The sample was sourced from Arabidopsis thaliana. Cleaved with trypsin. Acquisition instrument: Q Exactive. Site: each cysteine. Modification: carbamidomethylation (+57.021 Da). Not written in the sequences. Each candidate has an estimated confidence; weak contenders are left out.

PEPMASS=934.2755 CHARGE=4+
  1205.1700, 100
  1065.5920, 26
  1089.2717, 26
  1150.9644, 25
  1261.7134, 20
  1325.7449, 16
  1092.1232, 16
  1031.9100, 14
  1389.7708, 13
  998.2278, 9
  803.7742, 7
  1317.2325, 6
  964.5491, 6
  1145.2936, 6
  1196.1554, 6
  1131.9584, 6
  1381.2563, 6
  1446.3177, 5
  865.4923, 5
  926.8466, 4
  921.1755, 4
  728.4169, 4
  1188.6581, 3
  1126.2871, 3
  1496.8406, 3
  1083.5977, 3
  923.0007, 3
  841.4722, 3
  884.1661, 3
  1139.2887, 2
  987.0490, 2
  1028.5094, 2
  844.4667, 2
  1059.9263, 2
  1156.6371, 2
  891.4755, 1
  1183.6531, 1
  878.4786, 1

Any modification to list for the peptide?
No, nothing to report.

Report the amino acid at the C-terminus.
R = arginine.

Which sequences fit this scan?
  GLLGQATTTLQQLPEPIKDTLANGLRIPLGGTYQR (prob. 99%)

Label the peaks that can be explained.
1205.1700,y22^2
1065.5920,y29^3
1089.2717,y30^3
1150.9644,y32^3
1261.7134,y23^2
1325.7449,b13
1092.1232,y20^2
1031.9100,y28^3
1389.7708,y25^2
998.2278,y27^3
1317.2325,y24-NH3^2
964.5491,y26^3
1196.1554,y22-H2O^2
1131.9584,y31^3
1381.2563,y25-NH3^2
1446.3177,y26^2
865.4923,y16^2
926.8466,y25^3
728.4169,y20^3
1188.6581,y33^3
1496.8406,y27^2
923.0007,y17^2
841.4722,y23^3
884.1661,y24^3
987.0490,y18^2
1156.6371,y21^2
891.4755,y8

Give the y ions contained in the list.
y8, y16, y17, y18, y20, y21, y22, y23, y24, y25, y26, y27, y28, y29, y30, y31, y32 and y33.

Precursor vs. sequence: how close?
With a calculated m/z of 934.2704, the error comes to +5.4 ppm.

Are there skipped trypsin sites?
The chain stayed uncut after K18 and R26, which makes 2.